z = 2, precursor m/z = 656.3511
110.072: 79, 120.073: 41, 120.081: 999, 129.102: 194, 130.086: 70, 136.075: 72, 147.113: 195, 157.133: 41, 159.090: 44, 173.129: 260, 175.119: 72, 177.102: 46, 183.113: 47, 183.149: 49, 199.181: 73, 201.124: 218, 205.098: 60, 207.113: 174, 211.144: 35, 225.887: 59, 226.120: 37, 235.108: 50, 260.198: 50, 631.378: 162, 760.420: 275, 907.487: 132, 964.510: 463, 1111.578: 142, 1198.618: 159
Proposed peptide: ISFGFEASNVLK (99%)
Elemental formula: C61H94N14O18 | Theoretical neutral mass: 1310.6871 Da | Bond coverage: 8 of 11 | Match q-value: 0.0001 | Protein: Serpin domain-containing protein (LOC112940027, A0A3Q7GAG7) | Location: 284-295 | Measured neutral mass: 1310.688 Da
Labelled peaks:
110.072: 79 ?, 120.073: 41 ?, 120.081: 999 Imm-F, 129.102: 194 y1-H2O, 130.086: 70 y1-NH3, 136.075: 72 ?, 147.113: 195 y1, 157.133: 41 ?, 159.090: 44 ?, 173.129: 260 a2, 175.119: 72 ?, 177.102: 46 internal FG-CO, 183.113: 47 b2-H2O, 183.149: 49 ?, 199.181: 73 ?, 201.124: 218 b2, 205.098: 60 internal FG, 207.113: 174 internal SF-CO, 211.144: 35 ?, 225.887: 59 ?, 226.120: 37 ?, 235.108: 50 internal SF, 260.198: 50 y2, 631.378: 162 y6, 760.420: 275 y7, 907.487: 132 y8, 964.510: 463 y9, 1111.578: 142 y10, 1198.618: 159 y11

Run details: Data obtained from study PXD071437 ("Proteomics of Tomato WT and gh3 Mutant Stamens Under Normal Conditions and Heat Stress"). Sample species: Solanum lycopersicum. Proteomes of tomato Micro-Tom wild type and gh3 mutant stamens are compared. Stamens from 10 mm buds were sampled under normal conditions and after 5 days of heat stress. The design tests genotype and heat effects. Sample conditions: strain: Micro-Tom; material: stamens from 10 mm floral buds. The proteins had been digested by trypsin. The experiment used Q Exactive as its mass spectrometer.